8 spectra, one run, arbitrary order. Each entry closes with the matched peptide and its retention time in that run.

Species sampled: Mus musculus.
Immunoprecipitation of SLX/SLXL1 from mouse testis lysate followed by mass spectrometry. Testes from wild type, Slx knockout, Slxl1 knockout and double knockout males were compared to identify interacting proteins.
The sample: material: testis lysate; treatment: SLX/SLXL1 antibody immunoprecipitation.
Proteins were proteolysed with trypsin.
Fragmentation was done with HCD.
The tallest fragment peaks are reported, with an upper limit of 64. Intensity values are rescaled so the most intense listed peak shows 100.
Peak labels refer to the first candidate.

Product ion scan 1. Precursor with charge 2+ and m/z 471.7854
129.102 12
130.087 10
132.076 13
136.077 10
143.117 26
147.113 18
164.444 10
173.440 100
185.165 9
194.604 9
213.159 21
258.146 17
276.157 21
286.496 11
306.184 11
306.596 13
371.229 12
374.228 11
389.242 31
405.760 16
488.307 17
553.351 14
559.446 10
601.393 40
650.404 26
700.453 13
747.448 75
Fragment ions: 147.113 [y1], 276.157 [y2], 389.242 [y3], 488.307 [y4], 601.393 [y5], 700.453 [y6], 129.102 [y1-H2O], 130.087 [y1-NH3], 258.146 [y2-H2O], 371.229 [y3-H2O], 405.760 [y7-H2O²⁺]
Candidate peptides: {"NQVIVIEK": "99%"}
Recorded at 59.8 min

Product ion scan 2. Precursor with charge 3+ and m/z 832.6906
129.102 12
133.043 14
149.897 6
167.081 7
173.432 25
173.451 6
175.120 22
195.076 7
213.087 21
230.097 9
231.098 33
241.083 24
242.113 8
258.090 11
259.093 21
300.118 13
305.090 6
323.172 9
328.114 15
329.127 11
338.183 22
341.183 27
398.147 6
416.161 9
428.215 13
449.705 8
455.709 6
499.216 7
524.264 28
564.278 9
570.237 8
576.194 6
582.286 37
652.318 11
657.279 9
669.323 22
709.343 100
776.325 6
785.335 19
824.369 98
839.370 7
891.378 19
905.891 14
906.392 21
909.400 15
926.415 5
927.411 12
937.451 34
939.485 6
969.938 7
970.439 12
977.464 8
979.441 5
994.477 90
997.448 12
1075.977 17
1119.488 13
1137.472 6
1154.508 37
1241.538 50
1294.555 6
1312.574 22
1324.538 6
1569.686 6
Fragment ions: 175.120 [y1], 338.183 [y2], 524.264 [y3], 652.318 [y4], 709.343 [y5], 824.369 [y6], 937.451 [y7], 994.477 [y8], 1154.508 [y9], 1241.538 [y10], 1312.574 [y11], 785.335 [y13²⁺], 905.891 [y16²⁺], 969.938 [y17²⁺], 1075.977 [y19²⁺], 1119.488 [y20²⁺], 259.093 [b2], 927.411 [b9], 977.464 [y8-NH3], 1137.472 [y9-NH3], 1294.555 [y11-H2O], 776.325 [y13-H2O²⁺], 241.083 [b2-H2O], 328.114 [b3-H2O], 909.400 [b9-H2O], 1324.538 [b13-H2O], 231.098 [a2], 213.087 [int PD], 230.097 [int PC(+57.02)-CO], 242.113 [int PGS], 258.090 [int PC(+57.02)], 300.118 [int SPD], 305.090 [int SC(+57.02)G], 329.127 [int PC(+57.02)A], 341.183 [int PDK], 416.161 [int SPC(+57.02)A], 428.215 [int SPDK], 570.237 [int PGSPC(+57.02)A], 576.194 [int PC(+57.02)ASC(+57.02)], 582.286 [int PDKPGS], 133.043 [imm C(cam)], 906.392 [y16²⁺+i], 970.439 [y17²⁺+i]
Candidate peptides: {"EESPDKPGSPC(+57.02)ASC(+57.02)GLDGQWYR": "99%"}
Recorded at 82.0 min

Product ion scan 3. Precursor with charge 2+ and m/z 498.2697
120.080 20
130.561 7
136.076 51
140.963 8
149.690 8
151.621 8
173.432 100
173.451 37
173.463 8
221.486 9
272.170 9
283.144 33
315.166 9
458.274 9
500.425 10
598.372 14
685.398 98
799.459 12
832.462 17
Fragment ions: 272.170 [y2], 598.372 [y5], 685.398 [y6], 832.462 [y7], 283.144 [a2], 315.166 [int SVQ], 120.080 [imm F], 136.076 [imm Y]
Candidate peptides: {"YFSVQVPR": "99%"}
Recorded at 83.9 min

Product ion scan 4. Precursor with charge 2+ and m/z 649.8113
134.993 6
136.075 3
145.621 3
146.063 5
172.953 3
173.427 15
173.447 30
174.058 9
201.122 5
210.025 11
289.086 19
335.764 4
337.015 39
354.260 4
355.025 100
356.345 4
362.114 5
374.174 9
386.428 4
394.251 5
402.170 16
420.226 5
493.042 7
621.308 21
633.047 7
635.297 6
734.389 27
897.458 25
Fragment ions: 420.226 [y3], 621.308 [y5], 734.389 [y6], 897.458 [y7], 174.058 [b1], 289.086 [b2], 402.170 [b3], 146.063 [a1], 374.174 [a3], 362.114 [int SNC(+57.02)], 136.075 [imm Y]
Candidate peptides: {"(+42.01)-MDLYLSNC(+57.02)IK": "99%"}
Recorded at 137.9 min

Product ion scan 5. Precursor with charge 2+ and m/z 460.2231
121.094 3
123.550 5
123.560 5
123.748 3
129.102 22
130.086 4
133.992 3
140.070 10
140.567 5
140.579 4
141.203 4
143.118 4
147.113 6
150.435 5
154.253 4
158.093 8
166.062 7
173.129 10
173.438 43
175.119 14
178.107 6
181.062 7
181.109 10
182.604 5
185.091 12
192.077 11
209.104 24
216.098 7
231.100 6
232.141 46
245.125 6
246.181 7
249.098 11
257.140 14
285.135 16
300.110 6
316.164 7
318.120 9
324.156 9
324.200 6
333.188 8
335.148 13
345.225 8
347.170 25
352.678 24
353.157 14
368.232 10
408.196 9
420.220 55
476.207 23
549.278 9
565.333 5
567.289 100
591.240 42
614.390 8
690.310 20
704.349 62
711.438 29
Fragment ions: 175.119 [y1], 333.188 [y3], 420.220 [y4], 567.289 [y5], 704.349 [y6], 352.678 [y6²⁺], 216.098 [b2], 353.157 [b3], 158.093 [y1-NH3], 245.125 [y2-NH3], 316.164 [y3-NH3], 549.278 [y5-H2O], 408.196 [y7-NH3²⁺], 335.148 [b3-H2O]
Candidate peptides: {"SQHFSASR": "99%"}
Recorded at 25.7 min

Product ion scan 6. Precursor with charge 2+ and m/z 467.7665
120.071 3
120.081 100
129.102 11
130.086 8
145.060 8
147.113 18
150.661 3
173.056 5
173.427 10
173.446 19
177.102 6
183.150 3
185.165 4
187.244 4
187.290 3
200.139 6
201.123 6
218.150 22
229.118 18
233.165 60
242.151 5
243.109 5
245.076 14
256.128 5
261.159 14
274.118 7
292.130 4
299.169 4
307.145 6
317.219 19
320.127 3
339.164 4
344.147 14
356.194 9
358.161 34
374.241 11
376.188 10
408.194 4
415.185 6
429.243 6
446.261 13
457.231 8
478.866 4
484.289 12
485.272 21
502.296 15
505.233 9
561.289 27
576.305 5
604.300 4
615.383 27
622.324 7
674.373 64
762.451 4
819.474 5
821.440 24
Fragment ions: 147.113 [y1], 218.150 [y2], 317.219 [y3], 446.261 [y4], 561.289 [y5], 674.373 [y6], 821.440 [y7], 261.159 [b2], 374.241 [b3], 129.102 [y1-H2O], 130.086 [y1-NH3], 200.139 [y2-H2O], 201.123 [y2-NH3], 233.165 [a2], 229.118 [int LD], 245.076 [int DE], 344.147 [int DEV], 358.161 [int LDE], 376.188 [int FLD], 415.185 [int DEVA], 457.231 [int LDEV], 505.233 [int FLDE], 120.081 [imm F]
Candidate peptides: {"LFLDEVAK": "99%"}
Recorded at 96.3 min

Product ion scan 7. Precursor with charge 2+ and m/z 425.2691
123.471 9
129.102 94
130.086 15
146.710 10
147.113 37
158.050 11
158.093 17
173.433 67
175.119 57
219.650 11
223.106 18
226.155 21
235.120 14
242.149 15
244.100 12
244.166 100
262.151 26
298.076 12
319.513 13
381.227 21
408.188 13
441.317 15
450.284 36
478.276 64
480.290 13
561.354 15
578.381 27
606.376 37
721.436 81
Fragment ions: 147.113 [y1], 244.166 [y2], 381.227 [y3], 480.290 [y4], 721.436 [y7], 606.376 [b6], 129.102 [y1-H2O], 130.086 [y1-NH3], 226.155 [b5-H2O²⁺], 578.381 [a6], 242.149 [int GAL]
Candidate peptides: {"KGALVHPK": "99%"}
Recorded at 20.0 min

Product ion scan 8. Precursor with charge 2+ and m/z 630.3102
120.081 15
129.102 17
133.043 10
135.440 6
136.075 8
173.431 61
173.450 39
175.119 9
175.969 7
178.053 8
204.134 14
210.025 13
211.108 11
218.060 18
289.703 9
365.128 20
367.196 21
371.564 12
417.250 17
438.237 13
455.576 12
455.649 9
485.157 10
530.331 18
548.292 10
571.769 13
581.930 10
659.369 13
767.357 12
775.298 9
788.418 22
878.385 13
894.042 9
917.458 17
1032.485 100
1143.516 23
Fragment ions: 175.119 [y1], 417.250 [y3], 530.331 [y4], 659.369 [y5], 788.418 [y6], 917.458 [y7], 1032.485 [y8], 1143.516 [y9-NH3], 571.769 [y9-H2O²⁺], 211.108 [b2-NH3]
Candidate peptides: {"VQDEEEILER": "99%"}
Likely interfering peptide: C(+57.02)GFQDDVAYGK (2+, m/z 630.27): 204.134 [y2], 218.060 [b2], 365.128 [b3], 367.196 [y3], 438.237 [y4], 767.357 [y7]
Recorded at 69.9 min